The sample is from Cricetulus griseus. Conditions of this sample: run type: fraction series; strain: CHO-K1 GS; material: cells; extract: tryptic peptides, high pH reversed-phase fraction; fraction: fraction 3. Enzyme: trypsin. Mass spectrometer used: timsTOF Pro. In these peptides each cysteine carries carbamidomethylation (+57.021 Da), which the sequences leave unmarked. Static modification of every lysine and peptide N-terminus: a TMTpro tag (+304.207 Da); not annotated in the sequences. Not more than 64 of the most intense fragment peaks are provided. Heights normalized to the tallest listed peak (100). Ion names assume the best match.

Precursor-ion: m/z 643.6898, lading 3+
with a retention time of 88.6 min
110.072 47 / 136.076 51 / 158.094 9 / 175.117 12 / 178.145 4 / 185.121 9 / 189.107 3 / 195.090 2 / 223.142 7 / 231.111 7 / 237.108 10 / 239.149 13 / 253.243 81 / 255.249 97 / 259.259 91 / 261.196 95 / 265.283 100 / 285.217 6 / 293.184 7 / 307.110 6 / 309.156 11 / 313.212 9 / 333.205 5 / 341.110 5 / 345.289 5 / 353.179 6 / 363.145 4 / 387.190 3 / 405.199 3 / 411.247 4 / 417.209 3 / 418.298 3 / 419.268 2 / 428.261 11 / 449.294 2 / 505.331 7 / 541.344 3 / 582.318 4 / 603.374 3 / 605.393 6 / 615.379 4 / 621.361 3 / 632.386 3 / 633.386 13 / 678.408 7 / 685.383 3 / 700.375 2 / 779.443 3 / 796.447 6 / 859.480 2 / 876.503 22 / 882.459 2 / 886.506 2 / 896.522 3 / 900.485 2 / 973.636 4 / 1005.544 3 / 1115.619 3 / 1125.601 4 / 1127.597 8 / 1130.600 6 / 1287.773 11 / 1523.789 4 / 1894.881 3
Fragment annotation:
ion	m/z
y1 +R	175.12
y4 +PGV	428.26
y5 +L	541.34
y6 +H	678.41
y7 +T	779.44
y8 +P	876.50
y9 +E	1005.54
b1 +L	418.30
b2 +S	505.33
b3 +Q	633.39
b4 +Y	796.45
y1-NH3	158.09
y8-NH3	859.48
b3-H2O	615.38
a3	605.39
immonium H	110.07
immonium Y	136.08
Matches:
1. LSQYQEPTHLPGVR: 99%
Calculated monoisotopic mass: 1928.0441 Da
Mass error: +1.8 ppm
Intensity explained: 24%
Cleavages seen: 11 of 13
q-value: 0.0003